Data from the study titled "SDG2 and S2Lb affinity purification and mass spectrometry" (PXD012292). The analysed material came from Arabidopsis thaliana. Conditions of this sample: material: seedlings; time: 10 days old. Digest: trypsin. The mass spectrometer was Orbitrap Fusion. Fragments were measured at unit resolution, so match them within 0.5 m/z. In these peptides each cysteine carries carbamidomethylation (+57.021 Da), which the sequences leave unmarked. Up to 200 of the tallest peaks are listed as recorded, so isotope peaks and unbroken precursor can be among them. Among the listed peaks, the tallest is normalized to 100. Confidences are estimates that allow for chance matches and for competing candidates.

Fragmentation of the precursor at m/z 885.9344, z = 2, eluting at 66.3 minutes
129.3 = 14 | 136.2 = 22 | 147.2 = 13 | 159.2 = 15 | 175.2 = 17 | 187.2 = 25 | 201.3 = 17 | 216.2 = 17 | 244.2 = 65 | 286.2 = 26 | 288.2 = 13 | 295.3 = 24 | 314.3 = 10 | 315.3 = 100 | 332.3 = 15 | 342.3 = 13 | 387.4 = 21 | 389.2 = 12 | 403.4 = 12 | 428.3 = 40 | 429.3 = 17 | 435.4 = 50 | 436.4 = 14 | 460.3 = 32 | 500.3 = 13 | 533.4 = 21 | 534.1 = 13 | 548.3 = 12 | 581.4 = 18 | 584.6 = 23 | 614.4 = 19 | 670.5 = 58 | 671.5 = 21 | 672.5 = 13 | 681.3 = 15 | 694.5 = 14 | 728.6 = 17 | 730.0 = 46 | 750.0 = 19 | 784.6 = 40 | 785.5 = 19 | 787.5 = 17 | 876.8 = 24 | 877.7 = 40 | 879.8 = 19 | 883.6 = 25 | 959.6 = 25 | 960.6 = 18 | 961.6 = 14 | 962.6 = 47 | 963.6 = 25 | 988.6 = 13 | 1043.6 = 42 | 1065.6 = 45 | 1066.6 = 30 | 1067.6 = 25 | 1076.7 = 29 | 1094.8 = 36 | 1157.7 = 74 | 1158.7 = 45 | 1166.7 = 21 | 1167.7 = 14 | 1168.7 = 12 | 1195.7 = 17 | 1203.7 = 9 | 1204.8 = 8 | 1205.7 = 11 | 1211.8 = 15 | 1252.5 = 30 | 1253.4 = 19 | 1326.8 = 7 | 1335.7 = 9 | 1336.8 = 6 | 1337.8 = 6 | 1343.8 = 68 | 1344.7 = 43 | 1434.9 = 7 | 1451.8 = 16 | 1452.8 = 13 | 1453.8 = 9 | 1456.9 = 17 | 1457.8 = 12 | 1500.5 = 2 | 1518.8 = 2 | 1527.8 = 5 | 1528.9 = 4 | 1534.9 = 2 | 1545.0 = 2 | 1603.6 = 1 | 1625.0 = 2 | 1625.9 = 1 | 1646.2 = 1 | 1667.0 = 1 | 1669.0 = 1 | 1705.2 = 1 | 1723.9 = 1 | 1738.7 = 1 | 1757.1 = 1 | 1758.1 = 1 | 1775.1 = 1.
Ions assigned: 147.2 y1 +K, 332.3 y3 +NA, 403.4 y4 +A, 460.3 y5 +G, 670.5 y7 +PL, 784.6 y8 +N, 883.6 y9 +V, 1043.6 y10 +C, 1157.7 y11 +N, 1343.8 y12 +W, 1456.9 y13 +L, 1527.8 y14 +A, 244.2 b2 +NE, 315.3 b3 +A, 428.3 b4 +L, 614.4 b5 +W, 129.3 y1-H2O, 201.3 y2-NH3, 314.3 y3-H2O, 1326.8 y12-NH3, 216.2 a2, 959.6 a8, 159.2 Imm-W, 671.5 y7 M+1, 785.5 y8 M+1, 1158.7 y11 M+1, 1344.7 y12 M+1, 1457.8 y13 M+1, 1528.9 y14 M+1
First choice: NEALWNCVNPLGANAK, 0.99
Modified residues: only the fixed ones; Chemical formula: C76H119N23O24S; Calculated mass: 1769.8519 Da; Precursor error: +1.3 ppm; Share of listed intensity explained: 44%; Bonds covered: 12 of 15; Measured neutral mass: 1769.854 Da; Residues the ladder does not order: N1-E2, P10-L11, N14-A15